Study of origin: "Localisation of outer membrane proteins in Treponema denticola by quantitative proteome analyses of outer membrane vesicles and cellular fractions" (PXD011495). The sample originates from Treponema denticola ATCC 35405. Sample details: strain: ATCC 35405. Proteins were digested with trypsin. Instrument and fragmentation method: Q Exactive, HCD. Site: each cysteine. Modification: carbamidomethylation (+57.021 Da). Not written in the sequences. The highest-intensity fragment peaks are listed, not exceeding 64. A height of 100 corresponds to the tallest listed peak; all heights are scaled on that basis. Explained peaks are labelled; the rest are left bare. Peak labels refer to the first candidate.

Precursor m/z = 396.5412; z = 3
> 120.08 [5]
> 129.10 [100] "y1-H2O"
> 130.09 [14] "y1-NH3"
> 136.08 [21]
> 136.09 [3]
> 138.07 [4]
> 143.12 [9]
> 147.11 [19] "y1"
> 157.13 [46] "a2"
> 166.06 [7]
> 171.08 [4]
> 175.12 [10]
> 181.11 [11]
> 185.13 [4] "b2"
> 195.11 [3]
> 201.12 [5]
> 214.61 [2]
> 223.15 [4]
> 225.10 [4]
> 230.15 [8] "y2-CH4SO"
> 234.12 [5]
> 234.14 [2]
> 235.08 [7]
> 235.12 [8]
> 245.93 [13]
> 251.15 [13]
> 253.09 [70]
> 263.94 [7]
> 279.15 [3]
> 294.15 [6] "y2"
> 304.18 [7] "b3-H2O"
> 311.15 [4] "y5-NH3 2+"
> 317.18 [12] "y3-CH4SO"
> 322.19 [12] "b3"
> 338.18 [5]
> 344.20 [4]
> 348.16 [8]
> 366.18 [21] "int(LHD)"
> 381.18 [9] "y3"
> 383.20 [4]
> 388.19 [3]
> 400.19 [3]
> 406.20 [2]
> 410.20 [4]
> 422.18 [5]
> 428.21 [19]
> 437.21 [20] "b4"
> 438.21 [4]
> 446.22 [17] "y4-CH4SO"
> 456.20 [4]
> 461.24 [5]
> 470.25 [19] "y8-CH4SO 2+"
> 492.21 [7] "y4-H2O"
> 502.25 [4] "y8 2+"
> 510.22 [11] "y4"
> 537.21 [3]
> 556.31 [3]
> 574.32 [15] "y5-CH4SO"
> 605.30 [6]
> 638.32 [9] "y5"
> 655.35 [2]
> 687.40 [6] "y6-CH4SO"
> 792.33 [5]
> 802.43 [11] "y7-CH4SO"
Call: ALHDIKESM(ox)K [99%]
Modified residues: oxidation on M9 | Elemental formula: C50H86N14O17S | Monoisotopic mass: 1186.6016 Da | Precursor mass error: +0.1 ppm | Intensity explained: 55% | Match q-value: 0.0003 | Source protein: Pyruvate, phosphate dikinase (TDE_0844, Q73PF5) | Position in protein: 161-170 | Precursor neutral mass: 1186.602 Da